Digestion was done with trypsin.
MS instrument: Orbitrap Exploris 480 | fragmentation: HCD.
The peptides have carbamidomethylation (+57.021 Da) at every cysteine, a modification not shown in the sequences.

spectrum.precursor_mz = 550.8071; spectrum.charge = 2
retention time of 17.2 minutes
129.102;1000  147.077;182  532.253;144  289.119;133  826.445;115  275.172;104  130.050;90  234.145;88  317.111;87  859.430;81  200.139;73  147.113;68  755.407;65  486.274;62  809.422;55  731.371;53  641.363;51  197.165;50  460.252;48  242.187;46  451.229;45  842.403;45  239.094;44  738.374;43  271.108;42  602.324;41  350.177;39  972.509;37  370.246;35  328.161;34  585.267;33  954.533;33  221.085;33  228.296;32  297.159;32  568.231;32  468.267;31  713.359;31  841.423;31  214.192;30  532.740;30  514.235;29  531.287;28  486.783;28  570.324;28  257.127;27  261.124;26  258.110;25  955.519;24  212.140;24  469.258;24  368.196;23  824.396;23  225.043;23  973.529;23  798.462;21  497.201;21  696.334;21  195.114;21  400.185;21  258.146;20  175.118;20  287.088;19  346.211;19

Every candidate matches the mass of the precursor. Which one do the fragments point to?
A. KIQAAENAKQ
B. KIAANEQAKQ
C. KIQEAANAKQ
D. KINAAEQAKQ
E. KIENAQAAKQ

Final answer: C, KIQEAANAKQ. Matched ions (b and y): 13 for A, 9 for B, 16 for C, 9 for D and 9 for E.

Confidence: almost certain
Peak assignments: 130.05: y1-NH3; 147.08: y1; 214.19: a2; 242.19: b2; 257.13: int(AAN); 258.15: y2-NH3; 275.17: y2; 328.16: int(AANA); 346.21: y3; 370.25: b3; 400.19: int(QEAA); 460.25: y4; 469.26: b9-NH3²⁺; 531.29: y5; 570.32: b5; 602.32: y6; 641.36: b6; 713.36: y7-H2O; 731.37: y7; 738.37: b7-NH3; 755.41: b7; 809.42: b8-NH3; 826.45: b8; 841.42: y8-H2O; 842.40: y8-NH3; 859.43: y8; 954.53: b9; 972.51: y9